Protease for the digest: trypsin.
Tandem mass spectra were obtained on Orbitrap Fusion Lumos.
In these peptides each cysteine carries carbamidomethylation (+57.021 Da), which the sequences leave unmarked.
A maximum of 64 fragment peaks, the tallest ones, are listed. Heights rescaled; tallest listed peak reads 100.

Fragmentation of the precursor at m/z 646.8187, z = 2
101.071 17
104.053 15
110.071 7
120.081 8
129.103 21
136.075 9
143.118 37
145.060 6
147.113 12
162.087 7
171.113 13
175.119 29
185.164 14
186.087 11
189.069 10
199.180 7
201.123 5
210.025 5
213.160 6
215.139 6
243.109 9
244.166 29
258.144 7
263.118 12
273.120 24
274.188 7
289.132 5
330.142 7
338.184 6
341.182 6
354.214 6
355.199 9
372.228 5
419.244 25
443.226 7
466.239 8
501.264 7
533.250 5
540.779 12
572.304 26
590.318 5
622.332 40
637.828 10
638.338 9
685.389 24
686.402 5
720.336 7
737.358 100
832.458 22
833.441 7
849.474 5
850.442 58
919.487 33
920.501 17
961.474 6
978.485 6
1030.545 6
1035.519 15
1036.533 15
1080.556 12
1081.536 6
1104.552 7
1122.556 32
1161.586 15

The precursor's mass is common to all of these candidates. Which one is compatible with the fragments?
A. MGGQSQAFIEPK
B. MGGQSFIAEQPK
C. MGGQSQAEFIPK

Choose B, MGGQSFIAEQPK. Matched b and y fragment ions: 7 for A, 10 for B and 7 for C.

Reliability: 99%
Marked peaks: 101.071 = immonium Q, 104.053 = immonium M, 120.081 = immonium F, 129.103 = y1-18, 147.113 = y1, 189.069 = b2, 243.109 = internal-GGQ, 244.166 = y2, 273.120 = internal-GQS, 330.142 = internal-GGQS, 354.214 = y3-18, 355.199 = y3-17, 372.228 = y3, 501.264 = y4, 572.304 = y5, 685.389 = y6, 832.458 = y7, 919.487 = y8, 1161.586 = y11